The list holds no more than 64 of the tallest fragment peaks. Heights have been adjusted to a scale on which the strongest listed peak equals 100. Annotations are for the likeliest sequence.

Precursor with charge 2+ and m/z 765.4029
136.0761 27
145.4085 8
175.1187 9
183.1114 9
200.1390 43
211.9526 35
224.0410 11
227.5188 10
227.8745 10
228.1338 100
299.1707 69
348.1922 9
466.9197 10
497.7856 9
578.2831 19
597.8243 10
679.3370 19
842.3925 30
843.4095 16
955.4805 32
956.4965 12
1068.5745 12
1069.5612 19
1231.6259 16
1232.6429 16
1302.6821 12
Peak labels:
m/z 228.1338: b2
m/z 299.1707: b3
m/z 200.1390: a2
m/z 955.4805: y9
m/z 842.3925: y8
m/z 136.0761: immonium Y
m/z 679.3370: y7
m/z 578.2831: y6
m/z 1231.6259: y11
m/z 1068.5745: y10
m/z 1302.6821: y12
m/z 348.1922: int LAY
m/z 175.1187: y1
Interpretation: NLAYIIYTSGTTGR (prob. 99%)
Elemental formula: C68H108N18O22
Monoisotopic mass: 1528.7886 Da
Precursor error: +1.8 ppm
Explained intensity: 69%
Cleavages seen: 8 of 13
Protein: Surfactin synthase subunit 1 (srfAA, P27206)
Location: 600-613
Species: Bacillus subtilis
Neutral mass: 1528.791 Da
Order not fixed by the main ion series: N1-L2, S9-G13

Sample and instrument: Sample organism: Bacillus subtilis subsp. subtilis str. 168. Experimental condition: strain: 168. Enzymatic digestion was performed using trypsin. The measurements were made on Q Exactive.